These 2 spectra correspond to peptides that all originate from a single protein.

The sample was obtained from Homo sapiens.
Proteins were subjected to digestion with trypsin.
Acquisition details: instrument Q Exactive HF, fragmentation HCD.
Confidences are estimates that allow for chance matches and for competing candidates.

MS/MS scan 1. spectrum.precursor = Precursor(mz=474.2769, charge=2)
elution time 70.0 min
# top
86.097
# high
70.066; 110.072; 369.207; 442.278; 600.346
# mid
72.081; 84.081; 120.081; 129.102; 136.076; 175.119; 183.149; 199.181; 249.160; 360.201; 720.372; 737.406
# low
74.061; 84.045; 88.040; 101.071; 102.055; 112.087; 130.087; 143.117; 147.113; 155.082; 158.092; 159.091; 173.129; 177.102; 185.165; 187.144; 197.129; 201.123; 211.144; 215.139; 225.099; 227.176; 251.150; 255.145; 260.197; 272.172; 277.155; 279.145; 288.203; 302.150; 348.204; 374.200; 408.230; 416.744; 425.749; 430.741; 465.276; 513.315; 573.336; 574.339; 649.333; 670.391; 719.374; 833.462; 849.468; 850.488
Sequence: PLHSQIPR - 99%
Peak assignments: 175.119 [y1], 272.172 [y2], 513.315 [y4], 600.346 [y5], 737.406 [y6], 369.207 [y6^2], 850.488 [y7], 425.749 [y7^2], 211.144 [b2], 348.204 [b3], 158.092 [y1-NH3], 255.145 [y2-NH3], 720.372 [y6-NH3], 360.201 [y6-H2O^2], 833.462 [y7-NH3], 416.744 [y7-H2O^2], 183.149 [a2], 225.099 [HS internal], 251.150 [LH internal], 70.066 [Imm-P], 84.045 [Imm-Q-NH3], 86.097 [Imm-L/I], 101.071 [Imm-Q], 110.072 [Imm-H], 112.087 [Imm-R-NH3]

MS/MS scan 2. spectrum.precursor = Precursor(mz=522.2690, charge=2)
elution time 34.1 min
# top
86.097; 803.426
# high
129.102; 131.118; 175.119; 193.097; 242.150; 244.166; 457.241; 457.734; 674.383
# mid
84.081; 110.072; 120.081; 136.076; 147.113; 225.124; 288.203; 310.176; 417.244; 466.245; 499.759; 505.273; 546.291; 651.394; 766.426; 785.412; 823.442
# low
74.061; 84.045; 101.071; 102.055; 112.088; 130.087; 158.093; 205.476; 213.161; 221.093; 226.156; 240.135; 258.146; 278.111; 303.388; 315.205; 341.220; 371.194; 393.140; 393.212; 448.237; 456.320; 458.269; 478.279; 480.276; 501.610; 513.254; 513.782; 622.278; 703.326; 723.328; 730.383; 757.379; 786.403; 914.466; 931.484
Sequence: [Carbamidomethyl]-YGDGPRPPK - 90%
Peak assignments: 147.113 [y1], 244.166 [y2], 341.220 [y3], 651.394 [y6], 766.426 [y7], 823.442 [y8], 221.093 [b1], 278.111 [b2], 393.140 [b3], 703.326 [b6], 129.102 [y1-H2O], 130.087 [y1-NH3], 226.156 [y2-H2O], 193.097 [a1], 513.254 [precursor-H2O^2], 84.081 [Imm-K-NH3], 112.088 [Imm-R-NH3], 136.076 [Imm-Y]

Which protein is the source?
ATP-dependent RNA helicase A (DHX9, Q08211).

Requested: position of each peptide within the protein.
PLHSQIPR (685-692), YGDGPRPPK (1155-1163).

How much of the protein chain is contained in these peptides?
17 out of 1270 residues (1%).